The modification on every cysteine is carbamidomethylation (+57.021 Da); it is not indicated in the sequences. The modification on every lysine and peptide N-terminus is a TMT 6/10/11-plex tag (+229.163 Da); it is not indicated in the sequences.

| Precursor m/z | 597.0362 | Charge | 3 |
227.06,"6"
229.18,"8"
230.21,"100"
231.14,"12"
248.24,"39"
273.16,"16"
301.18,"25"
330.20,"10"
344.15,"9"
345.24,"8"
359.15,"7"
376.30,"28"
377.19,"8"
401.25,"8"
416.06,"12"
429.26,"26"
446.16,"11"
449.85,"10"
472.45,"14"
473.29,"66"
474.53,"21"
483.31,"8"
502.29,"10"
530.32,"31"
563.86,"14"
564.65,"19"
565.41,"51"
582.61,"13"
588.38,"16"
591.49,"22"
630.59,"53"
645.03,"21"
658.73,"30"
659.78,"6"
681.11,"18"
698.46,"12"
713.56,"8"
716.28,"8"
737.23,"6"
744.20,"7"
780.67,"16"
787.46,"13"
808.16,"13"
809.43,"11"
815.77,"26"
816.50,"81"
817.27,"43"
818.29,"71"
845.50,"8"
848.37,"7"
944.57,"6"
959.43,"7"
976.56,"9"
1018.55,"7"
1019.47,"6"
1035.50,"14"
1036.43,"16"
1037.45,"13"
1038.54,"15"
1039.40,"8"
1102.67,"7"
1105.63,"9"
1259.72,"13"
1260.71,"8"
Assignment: AQTPAFNKPK (confidence 99%)
Modified residues: only the fixed ones
Molecular formula: C74[13C]12H140N17[15N]3O20
Theoretical neutral mass: 1788.0866 Da
Precursor mass error: +0.1 ppm
Matched intensity: 31%
From protein: Adenosine deaminase (Ada, P03958)
Location: 2-11
Species: Mus musculus
Observed mass: 1788.087 Da
Order taken from the database: P4-F6
Peak annotations:
  376.30 y1
  473.29 y2
  416.06 y3²⁺
  944.57 y4
  1259.72 y7
  630.59 y7²⁺
  681.11 y8²⁺
  301.18 b1
  429.26 b2
  530.32 b3
  845.50 b6
  959.43 b7
  658.73 b8²⁺
  273.16 a1
  401.25 a2
  502.29 a3
  698.46 b5 or b9-H2O²⁺
  377.19 y1 iso1
  1260.71 y7 iso1

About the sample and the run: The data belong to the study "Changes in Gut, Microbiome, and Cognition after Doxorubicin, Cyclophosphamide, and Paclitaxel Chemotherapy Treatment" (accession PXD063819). The specimen is from Mus musculus. Proteolysis was carried out with trypsin. Analysis was carried out on Orbitrap Eclipse. The fragment scans are low resolution (about ±0.5 m/z).